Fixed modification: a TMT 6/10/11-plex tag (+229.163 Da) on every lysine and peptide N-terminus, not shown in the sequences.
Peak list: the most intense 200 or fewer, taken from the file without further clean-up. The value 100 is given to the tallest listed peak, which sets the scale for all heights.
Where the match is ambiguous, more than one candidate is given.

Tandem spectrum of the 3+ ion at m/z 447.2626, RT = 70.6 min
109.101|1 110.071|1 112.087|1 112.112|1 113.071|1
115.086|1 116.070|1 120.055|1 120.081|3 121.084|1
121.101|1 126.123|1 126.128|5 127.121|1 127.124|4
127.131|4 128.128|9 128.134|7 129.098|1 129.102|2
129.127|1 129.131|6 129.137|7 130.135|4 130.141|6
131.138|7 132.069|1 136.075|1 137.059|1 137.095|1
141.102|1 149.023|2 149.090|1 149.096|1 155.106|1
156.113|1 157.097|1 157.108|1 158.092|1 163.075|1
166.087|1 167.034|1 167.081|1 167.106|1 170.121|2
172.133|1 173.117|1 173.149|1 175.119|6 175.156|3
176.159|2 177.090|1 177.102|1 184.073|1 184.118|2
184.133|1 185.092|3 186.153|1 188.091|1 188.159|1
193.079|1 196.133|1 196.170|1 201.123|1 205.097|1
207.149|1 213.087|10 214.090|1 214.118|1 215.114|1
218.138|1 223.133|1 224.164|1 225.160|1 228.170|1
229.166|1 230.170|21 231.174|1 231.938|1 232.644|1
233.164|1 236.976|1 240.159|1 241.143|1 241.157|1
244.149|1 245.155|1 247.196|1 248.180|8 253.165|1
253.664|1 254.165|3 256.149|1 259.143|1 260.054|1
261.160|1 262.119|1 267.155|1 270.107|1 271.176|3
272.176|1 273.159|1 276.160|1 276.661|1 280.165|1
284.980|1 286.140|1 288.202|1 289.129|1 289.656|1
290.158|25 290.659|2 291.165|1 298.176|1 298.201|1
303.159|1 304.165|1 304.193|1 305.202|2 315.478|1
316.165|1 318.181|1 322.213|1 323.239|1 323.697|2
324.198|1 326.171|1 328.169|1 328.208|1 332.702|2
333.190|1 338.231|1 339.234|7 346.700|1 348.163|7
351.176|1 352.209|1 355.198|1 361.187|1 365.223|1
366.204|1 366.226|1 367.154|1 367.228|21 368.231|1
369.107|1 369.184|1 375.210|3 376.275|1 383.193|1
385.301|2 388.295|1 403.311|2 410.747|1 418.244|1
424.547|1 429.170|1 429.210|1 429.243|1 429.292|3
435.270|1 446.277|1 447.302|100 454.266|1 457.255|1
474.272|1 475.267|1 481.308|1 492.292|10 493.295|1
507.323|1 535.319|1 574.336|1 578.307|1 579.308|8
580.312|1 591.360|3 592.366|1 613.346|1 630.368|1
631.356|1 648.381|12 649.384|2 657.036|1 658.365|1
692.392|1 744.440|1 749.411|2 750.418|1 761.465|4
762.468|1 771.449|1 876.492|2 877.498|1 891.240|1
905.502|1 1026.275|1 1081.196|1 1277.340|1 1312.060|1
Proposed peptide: HPDIGVGFLR
Chance of being right: 99%
Alternative assignments: n/a
Formula: C59[13C]4H99N16[15N]O15
Calculated mass: 1338.7611 Da
Cleavages seen: 9 of 9
Protein: 40S ribosomal protein S19 (PF3D7_0422400, Q8IFP2)
Protein's organism: Plasmodium falciparum
Neutral mass: 1338.766 Da
Peptide ends: one end was not made by the enzyme
What each peak is: 110.071 = H immonium | 112.087 = R-NH3 immonium | 120.081 = F immonium | 121.084 = F immonium iso1 | 126.123 = reporter ion | 126.128 = reporter ion | 127.121 = reporter ion | 127.124 = reporter ion | 127.131 = reporter ion | 128.128 = reporter ion | 128.134 = reporter ion | 129.102 = internal GV-CO | 129.127 = reporter ion | 129.131 = reporter ion | 129.137 = reporter ion | 130.135 = reporter ion | 130.141 = reporter ion | 131.138 = reporter ion | 157.097 = internal GV | 157.108 = y1-H2O+ | 158.092 = y1-NH3+ | 175.119 = y1+ | 177.102 = internal GF-CO | 184.118 = b1++ | 185.092 = internal PD-CO | 205.097 = internal GF | 213.087 = internal PD | 214.090 = internal PD iso1 | 214.118 = internal GVG | 218.138 = y3++ | 230.170 = cleaved tag | 231.174 = cleaved tag iso1 | 232.644 = b2++ | 233.164 = internal FL-CO | 261.160 = internal FL | 271.176 = y2-NH3+ | 286.140 = internal DIG | 288.202 = y2+ | 290.158 = b3++ | 290.659 = b3++ iso1 | 304.165 = internal VGF | 318.181 = internal GFL | 326.171 = internal PDI | 339.234 = a1+ | 346.700 = b4++ | 361.187 = internal GVGF | 366.204 = b5-H2O++ | 367.228 = b1+ | 368.231 = b1+ iso1 | 375.210 = b5++ | 383.193 = internal PDIG | 418.244 = y3-NH3+ | 435.270 = y3+ | 475.267 = y4-NH3+ | 492.292 = y4+ | 493.295 = y4+ iso1 | 574.336 = y5-NH3+ | 579.308 = b3+ | 580.312 = b3+ iso1 | 591.360 = y5+ | 592.366 = y5+ iso1 | 631.356 = y6-NH3+ | 648.381 = y6+ | 649.384 = y6+ iso1 | 692.392 = b4+ | 744.440 = y7-NH3+ | 749.411 = b5+ | 750.418 = b5+ iso1 | 761.465 = y7+ | 762.468 = y7+ iso1 | 876.492 = y8+ | 877.498 = y8+ iso1 | 905.502 = b7+

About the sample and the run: The sample derives from Plasmodium falciparum. Recorded for this sample: material: schizont-infected erythrocytes; genotype: PfAIP-2xFKBP-GFP with mCherry-FRB-BirA* ligase; extract: streptavidin enrichment of biotinylated proteins; method: TMT labelling, nanoLC-MS/MS Q Exactive Plus, positive DDA; mixed samples: rapalog-treated and untreated. Enzymatic digestion was performed using trypsin.